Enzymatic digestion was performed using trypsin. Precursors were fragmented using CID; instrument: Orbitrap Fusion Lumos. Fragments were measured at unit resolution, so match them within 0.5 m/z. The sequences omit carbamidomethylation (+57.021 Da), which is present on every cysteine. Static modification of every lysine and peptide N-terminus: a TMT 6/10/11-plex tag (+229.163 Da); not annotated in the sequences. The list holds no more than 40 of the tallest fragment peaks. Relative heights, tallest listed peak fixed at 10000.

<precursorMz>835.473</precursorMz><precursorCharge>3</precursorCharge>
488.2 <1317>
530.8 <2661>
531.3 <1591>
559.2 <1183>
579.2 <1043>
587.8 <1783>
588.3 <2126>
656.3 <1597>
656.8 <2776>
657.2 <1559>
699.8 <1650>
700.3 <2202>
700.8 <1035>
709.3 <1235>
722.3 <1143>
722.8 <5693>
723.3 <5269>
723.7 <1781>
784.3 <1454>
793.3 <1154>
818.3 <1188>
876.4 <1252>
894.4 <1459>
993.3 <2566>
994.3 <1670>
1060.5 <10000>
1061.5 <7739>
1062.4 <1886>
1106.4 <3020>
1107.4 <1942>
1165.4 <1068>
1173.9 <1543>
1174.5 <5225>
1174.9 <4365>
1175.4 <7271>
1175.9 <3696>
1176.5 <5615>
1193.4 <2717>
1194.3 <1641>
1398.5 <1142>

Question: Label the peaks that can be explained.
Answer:
* 488.2 = b8-H2O 2+
* 530.8 = y5 2+
* 559.2 = b4
* 587.8 = y6 2+
* 656.3 = y7 2+
* 699.8 = y8 2+
* 722.3 = b5
* 722.8 = b12 2+
* 793.3 = b6
* 894.4 = b7
* 993.3 = b8
* 994.3 = b8 M+1
* 1060.5 = y5
* 1061.5 = y5 M+1
* 1106.4 = b9
* 1107.4 = b9 M+1
* 1174.5 = y6
* 1175.4 = b10-H2O
* 1193.4 = b10
* 1194.3 = b10 M+1
* 1398.5 = y8

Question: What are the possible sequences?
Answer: ASGNYATVISHNPETKK [near certain]

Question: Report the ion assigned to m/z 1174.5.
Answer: mz=1174.5; ion=y6; description=the last 6 residues (NPETKK), charge 1+